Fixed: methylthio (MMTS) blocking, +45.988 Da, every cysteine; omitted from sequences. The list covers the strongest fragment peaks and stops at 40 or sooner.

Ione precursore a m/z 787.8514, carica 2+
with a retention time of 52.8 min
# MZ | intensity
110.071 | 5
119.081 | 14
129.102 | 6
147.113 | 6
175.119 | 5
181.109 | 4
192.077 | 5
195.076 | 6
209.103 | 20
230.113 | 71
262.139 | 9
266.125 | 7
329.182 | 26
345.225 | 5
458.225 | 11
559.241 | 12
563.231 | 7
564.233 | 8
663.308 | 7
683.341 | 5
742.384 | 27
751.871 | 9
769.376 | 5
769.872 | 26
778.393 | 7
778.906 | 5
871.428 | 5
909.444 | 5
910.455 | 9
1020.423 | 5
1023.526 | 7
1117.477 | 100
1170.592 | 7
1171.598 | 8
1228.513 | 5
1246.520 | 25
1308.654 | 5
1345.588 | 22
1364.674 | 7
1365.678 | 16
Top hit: TQVEPCEPANDAVR (99%)
Modified residues: only the fixed ones; Elemental formula: C63H103N19O24S2; Calculated monoisotopic mass: 1573.6865 Da; Source protein: Glycogen [starch] synthase, liver (Gys2, P17625); Taxon: Rattus norvegicus; Observed mass: 1573.688 Da; Residues the ladder does not order: T1-Q2, P8-D11, A12-V13
Explained peaks: y1 (175.119); y3 (345.225); y7 (742.384); y8 (871.428); y9 (1020.423); y10 (1117.477); y10 2+ (559.241); y11 (1246.520); y12 (1345.588); b2 (230.113); b3 (329.182); b4 (458.225); y11-H2O (1228.513)

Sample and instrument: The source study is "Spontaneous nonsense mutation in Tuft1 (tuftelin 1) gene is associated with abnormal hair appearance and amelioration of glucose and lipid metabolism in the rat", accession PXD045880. The sample was taken from Rattus norvegicus. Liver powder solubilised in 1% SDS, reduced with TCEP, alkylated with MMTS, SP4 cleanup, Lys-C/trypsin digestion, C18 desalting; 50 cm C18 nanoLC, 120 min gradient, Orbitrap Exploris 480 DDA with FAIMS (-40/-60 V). The protease here was trypsin. Setup: Orbitrap Exploris 480, HCD.